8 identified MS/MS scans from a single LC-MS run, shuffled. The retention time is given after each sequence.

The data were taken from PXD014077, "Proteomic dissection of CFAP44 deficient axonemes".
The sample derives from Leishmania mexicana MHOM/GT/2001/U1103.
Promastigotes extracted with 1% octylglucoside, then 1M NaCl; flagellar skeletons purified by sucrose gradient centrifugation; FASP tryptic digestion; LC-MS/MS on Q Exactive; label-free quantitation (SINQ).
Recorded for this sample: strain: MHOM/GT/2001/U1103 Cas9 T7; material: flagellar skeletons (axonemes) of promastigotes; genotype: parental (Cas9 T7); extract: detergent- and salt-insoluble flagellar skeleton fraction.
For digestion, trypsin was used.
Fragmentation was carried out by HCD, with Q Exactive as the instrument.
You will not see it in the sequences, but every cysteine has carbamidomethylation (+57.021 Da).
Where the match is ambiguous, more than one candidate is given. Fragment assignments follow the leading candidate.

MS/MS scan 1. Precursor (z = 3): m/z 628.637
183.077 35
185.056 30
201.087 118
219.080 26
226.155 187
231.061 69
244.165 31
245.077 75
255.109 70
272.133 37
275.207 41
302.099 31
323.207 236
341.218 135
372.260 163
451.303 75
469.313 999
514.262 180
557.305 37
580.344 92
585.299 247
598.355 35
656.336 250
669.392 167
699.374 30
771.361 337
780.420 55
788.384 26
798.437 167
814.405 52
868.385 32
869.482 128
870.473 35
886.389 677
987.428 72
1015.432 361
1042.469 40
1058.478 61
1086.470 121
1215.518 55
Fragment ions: 275.21 y2, 372.26 y3, 469.31 y4, 598.36 y5, 669.39 y6, 798.44 y7, 272.13 b2, 514.26 b4, 585.30 b5, 656.34 b6, 771.36 b7, 886.39 b8, 1015.43 b9, 1086.47 b10, 1215.52 b11, 451.30 y4-H2O, 580.34 y5-H2O, 780.42 y7-H2O, 255.11 b2-NH3, 868.39 b8-H2O, 557.31 a5, 1058.48 a10, 183.08 EA-H2O internal, 201.09 EA internal, 226.16 PK internal, 231.06 DD internal, 245.08 DE internal, 302.10 ADD internal, 323.21 PPK internal
Leading candidate: DRIEAADDEAEAEPPKK, 99%
RT (min): 19.4

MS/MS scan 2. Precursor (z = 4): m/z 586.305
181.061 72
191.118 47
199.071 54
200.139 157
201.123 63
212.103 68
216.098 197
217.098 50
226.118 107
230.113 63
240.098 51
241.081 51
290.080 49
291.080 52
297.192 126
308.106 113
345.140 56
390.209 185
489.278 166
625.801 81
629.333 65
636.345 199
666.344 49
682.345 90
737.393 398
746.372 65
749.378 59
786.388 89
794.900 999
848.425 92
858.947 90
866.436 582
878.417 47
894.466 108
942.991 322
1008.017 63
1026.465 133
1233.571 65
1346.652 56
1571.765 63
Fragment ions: 749.38 y6, 878.42 y7, 625.80 y10^2, 682.35 y11^2, 746.37 y12^2, 794.90 y13^2, 858.95 y14^2, 894.47 y15^2, 942.99 y16^2, 201.12 b2, 1233.57 y10-NH3, 1346.65 y11-NH3, 1571.77 y13-NH3, 786.39 y13-NH3^2, 200.14 AK internal, 216.10 SQ internal, 226.12 PQ internal, 297.19 PAK internal, 345.14 SQE internal, 217.10 SQ internal M+1
Leading candidate: ISQEPAKPQLSEREQMAMLR, 99%
Probably co-isolated: FCETFVGGTR/2 at m/z 587.27, with 308.11 b2, 390.21 y4, 489.28 y5, 636.35 y6, 737.39 y7, 866.44 y8, 1026.47 y9
RT (min): 37.2

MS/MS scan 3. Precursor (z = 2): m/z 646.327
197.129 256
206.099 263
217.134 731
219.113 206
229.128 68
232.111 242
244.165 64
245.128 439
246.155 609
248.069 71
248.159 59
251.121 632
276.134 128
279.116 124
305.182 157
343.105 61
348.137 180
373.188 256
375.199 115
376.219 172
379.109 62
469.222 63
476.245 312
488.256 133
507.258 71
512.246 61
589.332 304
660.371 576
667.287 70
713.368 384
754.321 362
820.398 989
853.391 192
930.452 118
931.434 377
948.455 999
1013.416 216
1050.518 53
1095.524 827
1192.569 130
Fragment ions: 246.16 y2, 375.20 y3, 476.25 y4, 589.33 y5, 660.37 y6, 820.40 y7, 948.46 y8, 1095.52 y9, 1192.57 y10, 197.13 b2, 229.13 y2-NH3, 930.45 y8-H2O, 931.43 y8-NH3, 217.13 PF-CO internal, 245.13 PF internal, 276.13 FQ internal, 373.19 PFQ internal
Leading candidate: VPFQCAITEAR, 99%
Probably co-isolated: MFCVSCMAGTK/2 at m/z 646.27, with 248.16 y2, 279.12 b2, 305.18 y3, 376.22 y4, 507.26 y5, 667.29 y6, 754.32 y7, 853.39 y8, 1013.42 y9
RT (min): 43.7

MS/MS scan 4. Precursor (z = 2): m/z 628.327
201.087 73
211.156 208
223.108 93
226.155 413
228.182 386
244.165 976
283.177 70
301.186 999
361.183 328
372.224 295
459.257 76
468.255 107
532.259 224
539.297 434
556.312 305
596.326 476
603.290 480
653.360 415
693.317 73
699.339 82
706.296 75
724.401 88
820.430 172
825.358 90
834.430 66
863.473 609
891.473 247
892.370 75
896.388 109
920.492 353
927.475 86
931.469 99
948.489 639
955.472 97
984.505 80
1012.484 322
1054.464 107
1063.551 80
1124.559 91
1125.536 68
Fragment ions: 244.17 y2, 301.19 y3, 372.22 y4, 459.26 y5, 556.31 y6, 653.36 y7, 724.40 y8, 532.26 b4, 603.29 b5, 955.47 b9, 1012.48 b10, 226.16 y2-H2O, 283.18 y3-H2O, 468.26 b4-CH4SO, 539.30 b5-CH4SO, 820.43 b8-CH4SO, 891.47 b9-CH4SO, 948.49 b10-CH4SO, 228.18 a2, 927.48 a9, 596.33 precursor-CH4SO^2, 201.09 EA internal
Leading candidate: RVM[Oxidation]EAPPSAGPK, 99%
RT (min): 16.3

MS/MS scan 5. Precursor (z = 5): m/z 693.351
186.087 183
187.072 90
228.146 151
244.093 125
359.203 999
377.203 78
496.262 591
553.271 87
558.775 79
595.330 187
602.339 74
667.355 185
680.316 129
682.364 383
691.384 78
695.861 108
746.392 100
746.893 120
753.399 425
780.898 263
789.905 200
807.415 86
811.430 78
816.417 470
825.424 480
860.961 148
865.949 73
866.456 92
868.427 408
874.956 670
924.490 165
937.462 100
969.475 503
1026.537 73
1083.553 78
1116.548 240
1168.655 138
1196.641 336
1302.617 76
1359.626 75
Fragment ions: 359.20 y3, 496.26 y4, 595.33 y5, 682.36 y6, 753.40 y7, 377.20 y7^2, 868.43 y8, 969.48 y9, 1116.55 y10, 558.78 y10^2, 1302.62 y12, 1359.63 y13, 680.32 y13^2, 228.15 b2, 691.38 b7, 1026.54 b10, 1083.55 b11, 1196.64 b12, 667.36 b13^2, 695.86 b14^2, 746.39 b15^2, 789.91 b16^2, 825.42 b17^2, 874.96 b18^2, 924.49 b19^2, 602.34 b6-H2O, 780.90 b16-H2O^2, 816.42 b17-H2O^2, 865.95 b18-H2O^2, 186.09 AN internal, 187.07 GE internal, 244.09 GGE internal, 746.89 b15^2 M+1, 866.46 b18-H2O^2 M+1
Leading candidate: RAPPPTASTFGIHGTSAVVANAGGEFTDASVHPSR, 99%
RT (min): 46.5

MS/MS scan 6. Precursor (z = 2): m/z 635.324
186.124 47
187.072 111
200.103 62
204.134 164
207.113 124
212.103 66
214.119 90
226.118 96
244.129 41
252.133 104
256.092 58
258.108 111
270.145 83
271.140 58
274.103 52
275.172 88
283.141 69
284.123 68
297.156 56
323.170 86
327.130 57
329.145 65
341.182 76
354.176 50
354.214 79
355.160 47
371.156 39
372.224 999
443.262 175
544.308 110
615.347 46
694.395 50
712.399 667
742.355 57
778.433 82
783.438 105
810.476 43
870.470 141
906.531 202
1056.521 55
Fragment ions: 204.13 y2, 275.17 y3, 372.22 y4, 443.26 y5, 544.31 y6, 615.35 y7, 712.40 y8, 783.44 y9, 870.47 y10, 1056.52 y12, 214.12 b3, 271.14 b4, 354.21 y4-H2O, 694.40 y8-H2O, 186.12 a3, 187.07 GE internal, 200.10 AAG internal, 226.12 PAG internal, 244.13 ATA internal, 252.13 PAT-H2O internal, 256.09 GES-H2O internal, 258.11 AGE internal, 270.15 PAT internal, 274.10 GES internal, 297.16 APAG internal, 329.15 AAGE internal, 341.18 APAT internal
Leading candidate: AAAGESAPATAPAGK, 99%
RT (min): 16.9

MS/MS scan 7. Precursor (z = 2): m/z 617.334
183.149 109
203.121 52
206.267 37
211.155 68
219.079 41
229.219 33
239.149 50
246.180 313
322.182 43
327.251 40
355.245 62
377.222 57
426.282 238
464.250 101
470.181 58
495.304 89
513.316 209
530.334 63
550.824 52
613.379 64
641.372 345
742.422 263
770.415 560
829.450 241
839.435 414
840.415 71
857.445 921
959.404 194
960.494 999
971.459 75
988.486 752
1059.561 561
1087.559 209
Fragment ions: 246.18 y2, 377.22 y3, 464.25 y4, 355.25 b3, 426.28 b4, 513.32 b5, 641.37 b6, 770.42 b7, 857.45 b8, 988.49 b9, 1087.56 b10, 1059.56 y10-H2O, 239.15 b2-NH3, 495.30 b5-H2O, 839.44 b8-H2O, 840.42 b8-NH3, 971.46 b9-NH3, 327.25 a3, 613.38 a6, 742.42 a7, 829.45 a8, 960.49 a9, 219.08 SM internal
Leading candidate: RVVASQESMVK, 99%
RT (min): 19.2

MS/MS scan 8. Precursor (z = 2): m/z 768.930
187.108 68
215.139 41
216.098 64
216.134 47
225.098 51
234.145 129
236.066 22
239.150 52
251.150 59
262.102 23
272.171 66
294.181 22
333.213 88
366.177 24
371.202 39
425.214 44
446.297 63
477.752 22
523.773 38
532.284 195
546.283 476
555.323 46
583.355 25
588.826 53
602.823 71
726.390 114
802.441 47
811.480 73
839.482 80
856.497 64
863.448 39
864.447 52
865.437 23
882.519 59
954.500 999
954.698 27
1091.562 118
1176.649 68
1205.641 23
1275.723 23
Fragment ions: 234.15 y2, 333.21 y3, 446.30 y4, 583.36 y5, 371.20 b3, 555.32 b5, 726.39 b7, 839.48 b8, 954.50 b9, 477.75 b9^2, 1091.56 b10, 546.28 b10^2, 602.82 b11^2, 216.13 y2-H2O, 239.15 b2-NH3, 425.21 b4-NH3, 811.48 a8, 187.11 VS internal, 251.15 HL internal, 366.18 LDH internal
Leading candidate: VRDAIGNLDHLVSK, 99%
RT (min): 40.2